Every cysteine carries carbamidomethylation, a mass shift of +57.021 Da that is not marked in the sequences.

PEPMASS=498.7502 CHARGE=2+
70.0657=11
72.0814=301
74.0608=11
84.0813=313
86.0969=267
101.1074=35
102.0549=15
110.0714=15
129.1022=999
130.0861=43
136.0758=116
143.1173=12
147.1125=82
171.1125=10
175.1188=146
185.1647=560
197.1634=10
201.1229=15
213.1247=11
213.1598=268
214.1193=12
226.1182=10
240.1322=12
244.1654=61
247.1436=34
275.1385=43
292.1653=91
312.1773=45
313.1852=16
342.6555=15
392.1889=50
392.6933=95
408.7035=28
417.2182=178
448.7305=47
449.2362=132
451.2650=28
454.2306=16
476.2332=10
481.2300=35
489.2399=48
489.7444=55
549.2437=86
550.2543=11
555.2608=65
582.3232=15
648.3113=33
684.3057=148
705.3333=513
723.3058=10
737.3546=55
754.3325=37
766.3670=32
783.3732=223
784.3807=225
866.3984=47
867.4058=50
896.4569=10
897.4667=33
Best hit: YKGVVCDR, 99%
Molecular formula: C42H69N13O13S; Bond coverage: 5 of 7; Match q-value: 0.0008; Neutral mass: 995.486 Da
Peak annotations: y(6) at 705.3333, imm. K-NH3 at 84.0813, imm. V at 72.0814, y(7)(2+) at 417.2182, y(1) at 175.1188, imm. Y at 136.0758, b(2) at 292.1653, y(4) at 549.2437, p-H2O(2+) at 489.7444, b(2)-NH3 at 275.1385, imm. K at 101.1074, y(5) at 648.3113, y(7)-NH3(2+) at 408.7035

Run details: The peptides result from digestion with trypsin.